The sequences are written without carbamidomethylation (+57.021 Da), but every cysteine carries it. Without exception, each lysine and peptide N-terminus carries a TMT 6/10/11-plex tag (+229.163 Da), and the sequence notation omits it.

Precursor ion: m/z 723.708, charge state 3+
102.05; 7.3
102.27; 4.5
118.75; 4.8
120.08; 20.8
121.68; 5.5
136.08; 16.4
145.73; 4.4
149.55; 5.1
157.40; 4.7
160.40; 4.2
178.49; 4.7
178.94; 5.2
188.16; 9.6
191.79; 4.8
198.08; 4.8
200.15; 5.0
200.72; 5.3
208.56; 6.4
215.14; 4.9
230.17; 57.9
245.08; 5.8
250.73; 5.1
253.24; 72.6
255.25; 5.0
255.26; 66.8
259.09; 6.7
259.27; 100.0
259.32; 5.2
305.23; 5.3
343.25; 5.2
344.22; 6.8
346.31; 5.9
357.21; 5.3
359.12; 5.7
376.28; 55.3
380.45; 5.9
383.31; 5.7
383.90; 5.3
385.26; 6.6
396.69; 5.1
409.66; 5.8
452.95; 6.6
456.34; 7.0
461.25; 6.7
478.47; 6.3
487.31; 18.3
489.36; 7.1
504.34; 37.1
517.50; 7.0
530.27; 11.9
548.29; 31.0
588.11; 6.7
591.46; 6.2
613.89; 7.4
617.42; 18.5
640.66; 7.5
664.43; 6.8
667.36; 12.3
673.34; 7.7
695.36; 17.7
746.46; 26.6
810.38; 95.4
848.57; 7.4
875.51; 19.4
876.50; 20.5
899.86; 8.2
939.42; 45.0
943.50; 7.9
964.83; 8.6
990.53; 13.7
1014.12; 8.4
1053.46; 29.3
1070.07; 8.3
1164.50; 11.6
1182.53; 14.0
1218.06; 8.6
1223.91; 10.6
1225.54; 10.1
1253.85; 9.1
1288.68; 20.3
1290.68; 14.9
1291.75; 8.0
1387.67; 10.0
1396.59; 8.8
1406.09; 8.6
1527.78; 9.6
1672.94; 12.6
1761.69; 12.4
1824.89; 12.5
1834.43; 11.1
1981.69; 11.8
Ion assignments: 376.28 [y1 +K] | 504.34 [y2 +Q] | 617.42 [y3 +L] | 746.46 [y4 +E] | 875.51 [y5 +E] | 461.25 [b3 +SSG] | 548.29 [b4 +S] | 695.36 [b5 +F] | 810.38 [b6 +D] | 939.42 [b7 +E] | 1053.46 [b8 +N] | 487.31 [y2-NH3] | 530.27 [b4-H2O] | 1164.50 [b9-NH3] | 102.05 [imm(E)] | 120.08 [imm(F)] | 230.17 [cleaved tag]
Possible peptides:
1) SSGSFDENQLEELQK 0.99
Modifications: only the fixed ones | Intensity explained: 39% | Bond coverage: 11 of 14 | Protein match: E1 ubiquitin-activating enzyme (MGAL_10B049942, A0A8B6GA17) | Neutral mass: 2168.102 Da | Order not fixed by the main ion series: S1-G3, Q9-L10

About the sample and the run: The analysed material came from Mytilus galloprovincialis. The sample: run type: fraction series; material: gills; mixed conditions: control, solvent control (acetone) and TDCPP 10 µg/L at 7 and 28 days; extract: high pH reversed-phase peptide fraction; fraction: fraction 3. Digestion of the proteins employed trypsin. The data come from LTQ Orbitrap Elite.